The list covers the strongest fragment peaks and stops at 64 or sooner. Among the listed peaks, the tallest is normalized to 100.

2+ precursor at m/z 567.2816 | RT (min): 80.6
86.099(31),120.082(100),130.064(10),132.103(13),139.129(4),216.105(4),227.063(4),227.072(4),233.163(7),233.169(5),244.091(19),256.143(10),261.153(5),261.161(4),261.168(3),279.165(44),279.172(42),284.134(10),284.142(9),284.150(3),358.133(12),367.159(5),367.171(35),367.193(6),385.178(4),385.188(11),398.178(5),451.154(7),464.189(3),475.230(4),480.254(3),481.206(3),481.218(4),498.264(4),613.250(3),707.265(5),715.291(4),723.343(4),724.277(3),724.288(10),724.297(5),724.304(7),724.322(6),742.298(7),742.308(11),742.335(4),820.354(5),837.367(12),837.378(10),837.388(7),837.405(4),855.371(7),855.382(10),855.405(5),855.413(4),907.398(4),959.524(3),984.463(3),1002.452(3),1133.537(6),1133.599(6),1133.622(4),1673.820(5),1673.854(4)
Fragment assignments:
y1 +L: 132.103
y2 +F: 279.172
b2 +NE: 244.091
b3 +N: 358.133
b6 +PWT: 742.308
b7 +I: 855.405
b8 +F: 1002.452
y2-H2O: 261.161
b2-NH3: 227.063
b6-H2O: 724.304
b7-H2O: 837.388
b8-H2O: 984.463
a2: 216.105
internal PW-CO: 256.143
internal PW: 284.134
internal PWT-H2O: 367.171
internal PWT: 385.188
internal NPW: 398.178
internal PWTI: 498.264
L/I immonium: 86.099
F immonium: 120.082
Matches:
1. NENPWTIFL - 99%
Error: -5.9 ppm
Explained intensity: 56%
Cleavages seen: 5 of 8
Protein match: Ubiquitin carboxyl-terminal hydrolase 7 (USP7, Q93009)
Position in protein: 654-662
Protein's organism: Homo sapiens
Neutral mass: 1132.549 Da
Order not fixed by the main ion series: N1-E2, P4-T6

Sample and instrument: Taxon: Homo sapiens. Experimental condition: strain: LCL 721.220; material: B-lymphoblast cell line; genotype: HLA-B*44:05 W147A mutant with tapasin; extract: MHC class I immunoaffinity purified peptides, acid eluted; fraction: 3. Undigested sample; no protease applied. Which instrument? TripleTOF 5600.